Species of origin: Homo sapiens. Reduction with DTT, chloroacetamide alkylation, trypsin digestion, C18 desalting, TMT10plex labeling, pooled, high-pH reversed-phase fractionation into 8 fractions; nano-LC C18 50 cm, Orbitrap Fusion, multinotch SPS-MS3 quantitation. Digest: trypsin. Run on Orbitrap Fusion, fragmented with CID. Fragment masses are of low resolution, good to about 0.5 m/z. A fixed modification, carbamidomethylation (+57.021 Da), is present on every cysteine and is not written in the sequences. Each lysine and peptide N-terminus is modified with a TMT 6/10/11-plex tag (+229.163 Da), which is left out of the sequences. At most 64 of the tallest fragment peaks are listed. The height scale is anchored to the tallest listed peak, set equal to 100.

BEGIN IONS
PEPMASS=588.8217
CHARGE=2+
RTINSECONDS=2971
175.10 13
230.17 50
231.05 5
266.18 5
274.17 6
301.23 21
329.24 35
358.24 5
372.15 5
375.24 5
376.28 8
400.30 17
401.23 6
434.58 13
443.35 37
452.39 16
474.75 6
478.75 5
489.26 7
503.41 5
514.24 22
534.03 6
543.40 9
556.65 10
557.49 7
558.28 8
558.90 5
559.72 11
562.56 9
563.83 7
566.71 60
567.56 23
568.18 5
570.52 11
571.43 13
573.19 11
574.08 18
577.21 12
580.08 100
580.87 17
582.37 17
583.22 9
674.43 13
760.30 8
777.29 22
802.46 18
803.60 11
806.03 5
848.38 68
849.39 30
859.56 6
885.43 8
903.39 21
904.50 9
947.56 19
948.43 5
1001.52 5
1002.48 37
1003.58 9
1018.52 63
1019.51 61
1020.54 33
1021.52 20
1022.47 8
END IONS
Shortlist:
* VANCQTVR - 99%
Mass error: +0.4 ppm
Organism: Homo sapiens
Order not shown by the fragments: none
Peak labels: 580.08 = prec-H2O++; 848.38 = y7; 1002.48 = b7; 329.24 = b1; 849.39 = y7 M+1; 514.24 = b3; 777.29 = y6; 903.39 = b6; 301.23 = a1; 802.46 = b5; 400.30 = b2; 674.43 = b4; 175.10 = y1; 803.60 = b5 M+1; 1003.58 = b7 M+1; 904.50 = b6 M+1; 760.30 = y6-NH3; 885.43 = b6-H2O; 401.23 = b2 M+1; 274.17 = y2; 358.24 = y3-NH3; 503.41 = y4; 372.15 = a2; 375.24 = y3